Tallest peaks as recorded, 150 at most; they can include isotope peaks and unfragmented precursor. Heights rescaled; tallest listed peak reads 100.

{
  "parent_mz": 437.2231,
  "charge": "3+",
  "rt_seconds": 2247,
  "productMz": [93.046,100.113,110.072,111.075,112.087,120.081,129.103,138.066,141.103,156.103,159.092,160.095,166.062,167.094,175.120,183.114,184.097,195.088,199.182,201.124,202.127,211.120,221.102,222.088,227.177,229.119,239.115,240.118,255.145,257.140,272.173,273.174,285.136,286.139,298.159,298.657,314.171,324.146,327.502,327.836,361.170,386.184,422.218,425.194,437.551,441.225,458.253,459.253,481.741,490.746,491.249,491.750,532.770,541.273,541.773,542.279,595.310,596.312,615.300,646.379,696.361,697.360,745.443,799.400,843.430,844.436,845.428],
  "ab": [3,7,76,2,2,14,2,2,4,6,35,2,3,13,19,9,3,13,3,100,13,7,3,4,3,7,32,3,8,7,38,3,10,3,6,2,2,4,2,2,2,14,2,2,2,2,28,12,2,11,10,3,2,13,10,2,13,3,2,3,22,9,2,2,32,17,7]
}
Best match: DLTHFTHWPR, 99%
PTMs: none; Elemental formula: C61H84N18O15; Calculated mass: 1308.6364 Da; Bond coverage: 8 of 9; Protein match: Large ribosomal subunit protein eL8 (rpl7a, Q54ZD1); Protein's organism: Dictyostelium discoideum; Neutral mass: 1308.647 Da
Matched peaks: 175.120 (y1) | 272.173 (y2) | 458.253 (y3) | 595.310 (y4) | 298.159 (y4^2) | 696.361 (y5) | 843.430 (y6) | 422.218 (y6^2) | 490.746 (y7^2) | 327.502 (y7^3) | 541.273 (y8^2) | 229.119 (b2) | 255.145 (y2-17) | 441.225 (y3-17) | 481.741 (y7-18^2) | 201.124 (a2) | 211.120 (internal TH-28) | 221.102 (internal TH-18) | 239.115 (internal TH) | 257.140 (internal HF-28) | 285.136 (internal HF) | 324.146 (internal HW) | 386.184 (internal THF) | 425.194 (internal THW) | 110.072 (immonium H) | 112.087 (immonium R-17) | 120.081 (immonium F) | 159.092 (immonium W) | 111.075 (immonium H M+1) | 160.095 (immonium W M+1) | 202.127 (a2 M+1) | 240.118 (internal TH M+1) | 273.174 (y2 M+1) | 286.139 (internal HF M+1) | 327.836 (y7^3 M+1) | 459.253 (y3 M+1) | 491.249 (y7^2 M+1) | 491.750 (y7^2 M+2) | 541.773 (y8^2 M+1) | 542.279 (y8^2 M+2) | 596.312 (y4 M+1) | 697.360 (y5 M+1) | 844.436 (y6 M+1)

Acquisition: Source organism: Dictyostelium discoideum. Peptides were generated by digestion with trypsin. Tandem mass spectra were obtained on Q Exactive by means of HCD fragmentation.